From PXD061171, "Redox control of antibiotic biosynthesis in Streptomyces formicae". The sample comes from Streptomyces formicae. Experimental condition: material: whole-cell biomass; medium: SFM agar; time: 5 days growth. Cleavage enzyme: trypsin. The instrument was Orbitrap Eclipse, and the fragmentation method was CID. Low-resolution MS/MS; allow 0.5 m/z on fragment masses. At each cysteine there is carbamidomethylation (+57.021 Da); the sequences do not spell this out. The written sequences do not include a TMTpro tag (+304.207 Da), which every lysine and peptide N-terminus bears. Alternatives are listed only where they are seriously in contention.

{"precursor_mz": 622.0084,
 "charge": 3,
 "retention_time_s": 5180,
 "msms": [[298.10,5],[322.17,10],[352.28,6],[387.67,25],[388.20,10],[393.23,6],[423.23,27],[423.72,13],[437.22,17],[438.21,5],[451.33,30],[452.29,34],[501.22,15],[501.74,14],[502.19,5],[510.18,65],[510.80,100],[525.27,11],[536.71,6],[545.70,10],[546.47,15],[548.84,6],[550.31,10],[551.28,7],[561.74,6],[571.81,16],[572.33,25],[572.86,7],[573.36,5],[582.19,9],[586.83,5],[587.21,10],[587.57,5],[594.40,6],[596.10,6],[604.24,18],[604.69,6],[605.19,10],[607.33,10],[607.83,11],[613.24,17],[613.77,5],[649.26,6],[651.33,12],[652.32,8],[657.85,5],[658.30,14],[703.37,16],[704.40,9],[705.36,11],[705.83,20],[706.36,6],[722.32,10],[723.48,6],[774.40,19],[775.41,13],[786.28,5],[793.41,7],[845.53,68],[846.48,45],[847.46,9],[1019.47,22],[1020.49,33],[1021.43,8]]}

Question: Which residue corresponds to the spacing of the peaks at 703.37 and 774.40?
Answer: Gap 71.03: alanine (A), residue mass 71.04.

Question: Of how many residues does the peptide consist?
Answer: 15 residues long.

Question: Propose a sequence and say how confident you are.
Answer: LDLGAAPEAATLDFR, 0.99

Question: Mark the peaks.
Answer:
  322.17 y2
  437.22 y3
  438.21 y3 13C
  510.18 y9++
  545.70 y10++
  550.31 y4
  571.81 b9++
  607.83 b10++
  651.33 y5
  703.37 b4
  704.40 b4 13C
  705.36 y6-NH3 or b12-H2O++
  722.32 y6
  723.48 y6 13C
  774.40 b5
  793.41 y7
  845.53 b6 or b14++
  1019.47 y9